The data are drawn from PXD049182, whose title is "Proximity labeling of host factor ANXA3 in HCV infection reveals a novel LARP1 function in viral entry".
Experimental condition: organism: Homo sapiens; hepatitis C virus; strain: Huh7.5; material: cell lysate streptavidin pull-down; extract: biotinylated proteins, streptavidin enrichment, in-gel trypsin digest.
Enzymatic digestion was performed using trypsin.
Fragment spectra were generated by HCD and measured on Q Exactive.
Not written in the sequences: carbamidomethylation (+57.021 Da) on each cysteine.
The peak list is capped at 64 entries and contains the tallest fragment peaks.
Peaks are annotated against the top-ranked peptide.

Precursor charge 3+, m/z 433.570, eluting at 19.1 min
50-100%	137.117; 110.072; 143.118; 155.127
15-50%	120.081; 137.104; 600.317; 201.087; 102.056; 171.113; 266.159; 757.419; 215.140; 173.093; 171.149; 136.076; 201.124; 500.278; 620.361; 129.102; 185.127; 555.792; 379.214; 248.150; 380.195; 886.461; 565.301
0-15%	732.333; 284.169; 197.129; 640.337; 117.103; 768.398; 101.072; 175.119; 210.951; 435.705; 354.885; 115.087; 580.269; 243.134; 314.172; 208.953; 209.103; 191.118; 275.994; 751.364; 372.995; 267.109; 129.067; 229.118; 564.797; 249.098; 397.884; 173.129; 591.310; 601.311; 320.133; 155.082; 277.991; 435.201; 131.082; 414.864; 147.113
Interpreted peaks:
| m/z | ion |
|---|---|
| 155.127 | y1+ |
| 284.169 | y2+ |
| 620.361 | y5+ |
| 757.419 | y6+ |
| 379.214 | y6++ |
| 886.461 | y7+ |
| 500.278 | y8++ |
| 564.797 | y9++ |
| 600.317 | y10++ |
| 171.113 | b2+ |
| 137.117 | y1-H2O+ |
| 266.159 | y2-H2O+ |
| 555.792 | y9-H2O++ |
| 591.310 | y10-H2O++ |
| 143.118 | a2+ |
| 314.172 | internal-AEI |
| 380.195 | internal-IEH |
| 102.056 | imm. E |
| 110.072 | imm. H |
Best hit: VAEIEHAEK[Label:13C(6)15N(2)]EK[Label:13C(6)15N(2)]
Conf.: very strong, 99%
Lower-ranked matches: n/a
Mods: a heavy SILAC label on K9 and a heavy SILAC label on K11
Chemical formula: C43[13C]12H91N11[15N]4O20
Calculated mass: 1297.6849 Da
Intensity explained: 50%
Backbone bonds with an ion: 8 of 10
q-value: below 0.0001
Protein: T-complex protein 1 subunit beta (CCT2, P78371)
Position in protein: 264-274
Precursor neutral mass: 1297.688 Da
Order not fixed by the main ion series: A7-K9